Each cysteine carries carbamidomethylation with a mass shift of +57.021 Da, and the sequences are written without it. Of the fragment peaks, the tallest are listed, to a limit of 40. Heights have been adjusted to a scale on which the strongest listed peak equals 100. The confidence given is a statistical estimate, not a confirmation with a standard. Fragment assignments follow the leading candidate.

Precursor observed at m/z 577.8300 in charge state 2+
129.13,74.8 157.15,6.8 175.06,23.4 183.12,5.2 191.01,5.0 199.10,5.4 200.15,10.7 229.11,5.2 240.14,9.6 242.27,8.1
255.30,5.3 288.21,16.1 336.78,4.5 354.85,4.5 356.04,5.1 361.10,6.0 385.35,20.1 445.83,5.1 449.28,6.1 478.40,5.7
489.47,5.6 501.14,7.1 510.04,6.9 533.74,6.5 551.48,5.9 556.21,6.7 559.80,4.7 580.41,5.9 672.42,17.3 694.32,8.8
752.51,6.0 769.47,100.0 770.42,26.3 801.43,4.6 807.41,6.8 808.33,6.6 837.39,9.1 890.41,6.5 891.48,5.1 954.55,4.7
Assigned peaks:
175.06: y1 +R
672.42: y6
336.78: y6^2
769.47: y7 +P
385.35: y7^2
449.28: y9^2 +GA
157.15: y1-H2O
752.51: y7-NH3
240.14: b3-H2O
770.42: y7 iso1
Match: SAVGAPILVDGR
Certainty: 95%
Modified residues: none
Chemical formula: C50H87N15O16
Monoisotopic mass: 1153.6455 Da
Mass error: -0.1 ppm
Cleavages seen: 4 of 11
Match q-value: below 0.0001
Protein match: histidine kinase (MSMEG_0980, A0QR44)
Location: 284-295
Organism: Mycolicibacterium smegmatis
Precursor neutral mass: 1153.645 Da
Residues the ladder does not order: S1-V3, G4-A5, I7-G11

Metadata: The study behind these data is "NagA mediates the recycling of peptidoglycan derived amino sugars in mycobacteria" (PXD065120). In terms of species, the sample is from Mycolicibacterium smegmatis. Sample details: material: whole cells; medium: Middlebrook 7H9; time: mid-exponential phase (OD600 0.8); genotype: wild type. Peptides were produced with trypsin as the protease. The mass spectrometer used for acquisition was Orbitrap Fusion. Fragment masses are of low resolution, good to about 0.5 m/z.